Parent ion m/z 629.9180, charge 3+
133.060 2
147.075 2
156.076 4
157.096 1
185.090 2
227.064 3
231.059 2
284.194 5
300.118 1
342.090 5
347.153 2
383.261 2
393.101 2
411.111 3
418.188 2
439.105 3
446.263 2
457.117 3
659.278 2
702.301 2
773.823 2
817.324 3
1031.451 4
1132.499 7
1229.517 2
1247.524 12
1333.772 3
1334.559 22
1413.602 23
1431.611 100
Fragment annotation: {"y1": 156.08, "y6": 702.30, "y7": 817.32, "y9": 1031.45, "y10": 1132.50, "y11": 1247.52, "y12": 1334.56, "y13": 1431.61, "y14²⁺": 773.82, "b2": 227.06, "b3": 342.09, "b4": 457.12, "y11-H2O": 1229.52, "y12-NH3²⁺": 659.28, "y13-H2O": 1413.60, "b4-H2O": 439.11, "int PS-CO": 157.10, "int PS": 185.09, "int DD": 231.06, "int DPS": 300.12}
Suggested sequence: [Gln->pyro-Glu]-QDDDPSDTTIDHTGHNH
Certainty: very strong, 99%
Other candidates: nothing close
Elemental formula: C75H106N24O34; Matched intensity: 89%; Cleavages seen: 10 of 16; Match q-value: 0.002; Protein match: Filaggrin-like (CELE_F40F8.5, H2L2A2); Location: 330-346; Protein's organism: Caenorhabditis elegans; Measured neutral mass: 1886.732 Da

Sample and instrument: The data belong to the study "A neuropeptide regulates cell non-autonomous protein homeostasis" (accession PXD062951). Source species: Caenorhabditis elegans. Sample details: material: whole worms (adult hermaphrodites); time: day 2 of adulthood; medium: liquid culture with E. coli OP50; extract: methanol/water/acetic acid peptide extract, delipidated, size-excluded, C18 desalted. Which protease was used? None; the peptides were measured undigested. Acquired on Q Exactive.